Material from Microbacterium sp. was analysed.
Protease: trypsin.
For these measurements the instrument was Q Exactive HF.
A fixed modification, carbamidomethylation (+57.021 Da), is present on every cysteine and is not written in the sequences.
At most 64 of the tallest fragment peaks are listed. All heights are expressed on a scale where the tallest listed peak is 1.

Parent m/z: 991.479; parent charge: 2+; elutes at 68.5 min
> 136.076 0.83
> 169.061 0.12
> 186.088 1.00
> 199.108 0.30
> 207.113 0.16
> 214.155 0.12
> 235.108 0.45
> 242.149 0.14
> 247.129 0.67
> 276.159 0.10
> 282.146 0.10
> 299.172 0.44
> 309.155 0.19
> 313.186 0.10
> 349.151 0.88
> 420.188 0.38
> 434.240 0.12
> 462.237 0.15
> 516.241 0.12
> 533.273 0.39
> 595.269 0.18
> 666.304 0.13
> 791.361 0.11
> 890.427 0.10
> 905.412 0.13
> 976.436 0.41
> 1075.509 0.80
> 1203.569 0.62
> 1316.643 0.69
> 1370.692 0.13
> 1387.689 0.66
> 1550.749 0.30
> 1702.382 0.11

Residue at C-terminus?
D, aspartate.

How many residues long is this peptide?
A total of 18 residues.

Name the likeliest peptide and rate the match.
TPEKDGYNAVQIAYGQID, 99%

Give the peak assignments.
mz,ion
136.076,immonium Y
186.088,NA internal
199.108,b2
207.113,AY-CO internal
214.155,QI-CO internal
235.108,AY internal
242.149,QI internal
247.129,y2
299.172,AVQ internal
313.186,QIA internal
349.151,YNA internal
420.188,AYGQ internal
462.237,YGQI internal
595.269,y5
666.304,y6
791.361,b7
890.427,y8-NH3
905.412,b8
976.436,b9
1075.509,b10
1203.569,b11
1316.643,b12
1387.689,b13
1550.749,b14

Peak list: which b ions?
b2, b7, b8, b9, b10, b11, b12, b13 and b14.

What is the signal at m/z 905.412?
The ion b8 gives the peak at m/z 905.412; it corresponds to the first 8 residues (TPEKDGYN), charge 1+.

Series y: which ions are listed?
y2, y5 and y6.